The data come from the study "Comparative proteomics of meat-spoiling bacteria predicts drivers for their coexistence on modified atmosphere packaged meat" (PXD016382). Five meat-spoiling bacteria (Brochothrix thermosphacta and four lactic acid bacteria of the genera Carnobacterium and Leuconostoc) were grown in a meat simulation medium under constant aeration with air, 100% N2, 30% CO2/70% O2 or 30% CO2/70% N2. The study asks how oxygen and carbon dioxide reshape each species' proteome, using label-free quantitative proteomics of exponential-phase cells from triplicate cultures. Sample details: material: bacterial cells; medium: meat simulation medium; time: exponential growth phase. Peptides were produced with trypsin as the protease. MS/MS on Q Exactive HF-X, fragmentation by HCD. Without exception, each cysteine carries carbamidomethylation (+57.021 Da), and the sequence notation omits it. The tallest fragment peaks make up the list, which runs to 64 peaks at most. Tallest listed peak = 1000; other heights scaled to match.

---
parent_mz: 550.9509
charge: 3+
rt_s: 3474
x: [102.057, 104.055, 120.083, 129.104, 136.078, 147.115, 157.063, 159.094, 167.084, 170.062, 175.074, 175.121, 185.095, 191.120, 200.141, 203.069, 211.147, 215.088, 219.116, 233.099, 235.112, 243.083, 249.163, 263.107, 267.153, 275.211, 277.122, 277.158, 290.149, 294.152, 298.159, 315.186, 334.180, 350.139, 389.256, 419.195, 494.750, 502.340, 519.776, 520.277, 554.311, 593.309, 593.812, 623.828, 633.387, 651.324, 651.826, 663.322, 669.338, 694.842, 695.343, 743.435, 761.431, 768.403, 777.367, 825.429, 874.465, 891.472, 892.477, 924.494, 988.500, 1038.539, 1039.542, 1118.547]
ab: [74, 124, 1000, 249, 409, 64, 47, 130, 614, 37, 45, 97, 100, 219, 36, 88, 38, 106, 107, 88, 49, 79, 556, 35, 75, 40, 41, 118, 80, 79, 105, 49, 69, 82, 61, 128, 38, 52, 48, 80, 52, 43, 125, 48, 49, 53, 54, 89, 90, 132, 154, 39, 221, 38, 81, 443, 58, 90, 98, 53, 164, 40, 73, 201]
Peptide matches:
* FAWKPLMNIMEDR [confident]
Molecular formula: C75H115N19O19S2
Theoretical neutral mass: 1649.8058 Da
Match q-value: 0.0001
Neutral mass: 1649.831 Da
Order taken from the database: F1-A2, P5-L6, I9-M10
Labelled peaks:
- imm(E), 102.057
- imm(M), 104.055
- imm(F), 120.083
- imm(W), 159.094
- y1, 175.121
- a2, 191.120
- b2, 219.116
- b4²⁺, 267.153
- y2, 290.149
- y3, 419.195
- y10²⁺, 623.828
- y5, 663.322
- b6, 743.435
- y6, 777.367
- y9, 1118.547
Probable second peptide in the scan: EMSDFFEEMLNKK (3+, m/z 549.93): y1 147.115, y2 275.211, y3 389.256, y4 502.340, y5 633.387, y7 891.472, y8 1038.539